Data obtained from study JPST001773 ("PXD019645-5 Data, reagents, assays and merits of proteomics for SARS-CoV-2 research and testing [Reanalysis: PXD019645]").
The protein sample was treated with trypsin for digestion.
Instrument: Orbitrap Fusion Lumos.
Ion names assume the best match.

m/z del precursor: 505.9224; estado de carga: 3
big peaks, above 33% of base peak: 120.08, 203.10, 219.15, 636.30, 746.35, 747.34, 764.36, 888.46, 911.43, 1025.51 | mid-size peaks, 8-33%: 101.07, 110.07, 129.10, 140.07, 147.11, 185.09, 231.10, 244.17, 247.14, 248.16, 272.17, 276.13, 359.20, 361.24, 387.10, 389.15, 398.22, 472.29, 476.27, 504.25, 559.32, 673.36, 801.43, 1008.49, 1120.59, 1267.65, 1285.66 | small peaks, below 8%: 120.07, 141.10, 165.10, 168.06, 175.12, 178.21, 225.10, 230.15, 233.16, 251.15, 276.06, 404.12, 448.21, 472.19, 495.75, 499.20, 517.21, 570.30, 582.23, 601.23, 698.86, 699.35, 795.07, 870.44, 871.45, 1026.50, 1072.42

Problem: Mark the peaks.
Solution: imm. F at 120.08, y9 at 1025.51, a2 at 203.10, y8 at 888.46, y3 at 359.20, y11 at 1285.66, b2 at 231.10, imm. H at 110.07, y9-NH3 at 1008.49, y6 at 673.36, y4 at 472.29, y9-H2O++ at 504.25, internal-FLH at 398.22, imm. Q at 101.07, y5 at 559.32, y2 at 272.17, y7 at 801.43, y10-H2O at 1120.59, y11-H2O at 1267.65, y12-NH3++ at 699.35, y1 at 175.12, y12-H2O++ at 698.86, y8-H2O iso1 at 871.45, y8-H2O at 870.44

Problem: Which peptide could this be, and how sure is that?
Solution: TEFLHSQNSLSPR
Estimated probability: 99%
Likely co-fragmented peptide: VFQC[Carbamidomethyl]DLTK (2+), giving y1 at 147.11, b2 at 247.14, y2 at 248.16, y3 at 361.24, y4 at 476.27, y5 at 636.30, y6 at 764.36, y7 at 911.43